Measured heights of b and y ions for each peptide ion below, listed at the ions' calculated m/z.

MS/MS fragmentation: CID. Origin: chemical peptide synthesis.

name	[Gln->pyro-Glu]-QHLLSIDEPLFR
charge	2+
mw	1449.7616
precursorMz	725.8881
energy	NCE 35
[976.510,1000] = y(8)
[776.394,720] = y(6)
[362.182,580] = b(3)
[532.324,460] = y(4)
[889.478,420] = y(7)
[475.266,400] = b(4)
[661.367,330] = y(5)
[1089.594,290] = y(9)
[919.452,280] = b(8)
[249.098,270] = b(2)
[790.409,210] = b(7)
[562.298,170] = b(5)
[1202.678,100] = y(10)
[545.301,70] = y(9)²⁺
[1276.657,50] = b(11)
[322.187,30] = y(2)
[675.382,30] = b(6)
[1129.589,30] = b(10)
[435.271,10] = y(3)

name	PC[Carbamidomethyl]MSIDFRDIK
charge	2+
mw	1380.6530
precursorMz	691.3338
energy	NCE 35
[1122.471,1000] = b(9)
[678.393,580] = y(5)
[561.739,435] = b(9)²⁺
[1124.577,290] = y(9)
[260.197,275] = y(2)
[642.807,246] = y(10)²⁺
[704.274,246] = b(6)
[993.536,232] = y(8)
[793.420,217] = y(6)
[1235.555,174] = b(10)
[562.792,159] = y(9)²⁺
[618.281,159] = b(10)²⁺
[258.091,145] = b(2)
[906.504,101] = y(7)
[389.131,72] = b(3)
[476.163,72] = b(4)
[531.325,58] = y(4)
[589.247,58] = b(5)
[1007.444,43] = b(8)
[375.224,29] = y(3)
[504.225,29] = b(8)²⁺
[851.343,29] = b(7)
[1284.608,29] = y(10)

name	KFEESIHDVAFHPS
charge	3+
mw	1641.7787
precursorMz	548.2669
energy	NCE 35
[769.375,1000] = b(13)²⁺
[757.849,690] = y(13)²⁺
[720.849,670] = b(12)²⁺
[203.103,200] = y(2)
[493.733,190] = b(8)²⁺
[684.315,160] = y(12)²⁺
[455.214,150] = y(8)²⁺
[657.336,150] = y(6)
[772.362,140] = y(7)
[487.230,130] = y(4)
[436.219,80] = b(7)²⁺
[734.372,80] = b(6)
[534.256,60] = b(4)
[558.267,60] = y(5)
[578.785,60] = b(10)²⁺
[652.320,60] = b(11)²⁺
[619.794,30] = y(11)²⁺
[621.288,30] = b(5)
[909.421,30] = y(8)
[1303.632,30] = b(11)
[340.162,20] = y(3)
[405.213,20] = b(3)
[511.756,20] = y(9)²⁺
[555.272,20] = y(10)²⁺
[276.171,10] = b(2)

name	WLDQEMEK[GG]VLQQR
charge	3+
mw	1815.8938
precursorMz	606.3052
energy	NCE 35
[587.763,1000] = b(8)²⁺
[759.372,980] = y(11)²⁺
[544.320,680] = y(4)
[431.236,390] = y(3)
[643.389,380] = y(5)
[573.308,280] = y(8)²⁺
[300.171,240] = b(2)
[693.840,230] = b(10)²⁺
[815.914,230] = y(12)²⁺
[303.178,220] = y(2)
[272.664,210] = y(4)²⁺
[443.267,190] = y(6)²⁺
[637.830,180] = y(9)²⁺
[701.859,160] = y(10)²⁺
[821.898,150] = b(12)²⁺
[932.382,140] = b(7)
[543.256,130] = b(4)
[672.299,130] = b(5)
[415.198,100] = b(3)
[507.788,100] = y(7)²⁺
[757.869,100] = b(11)²⁺
[322.198,90] = y(5)²⁺
[803.339,90] = b(6)
[175.119,60] = y(1)
[1014.569,40] = y(7)
[885.526,30] = y(6)
[1174.520,20] = b(8)
[1273.588,20] = b(9)
[216.122,10] = y(3)²⁺
[1274.652,10] = y(9)

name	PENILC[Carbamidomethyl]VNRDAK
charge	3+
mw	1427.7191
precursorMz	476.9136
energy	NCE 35
[606.296,1000] = b(10)²⁺
[218.150,380] = y(2)
[601.819,280] = y(10)²⁺
[666.340,270] = y(11)²⁺
[227.103,90] = b(2)
[454.230,80] = b(4)
[341.146,60] = b(3)
[544.798,50] = y(9)²⁺
[567.314,50] = b(5)
[488.256,40] = y(8)²⁺
[489.278,30] = y(4)
[548.782,30] = b(9)²⁺
[147.113,20] = y(1)
[431.714,20] = y(7)²⁺
[702.389,20] = y(6)
[862.420,20] = y(7)
[727.344,10] = b(6)

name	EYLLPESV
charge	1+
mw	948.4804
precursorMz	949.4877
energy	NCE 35
[431.214,1000] = y(4)
[832.409,140] = b(7)
[544.298,120] = y(5)
[519.281,60] = b(4)
[406.197,50] = b(3)
[657.382,50] = y(6)
[745.377,40] = b(6)
[616.334,10] = b(5)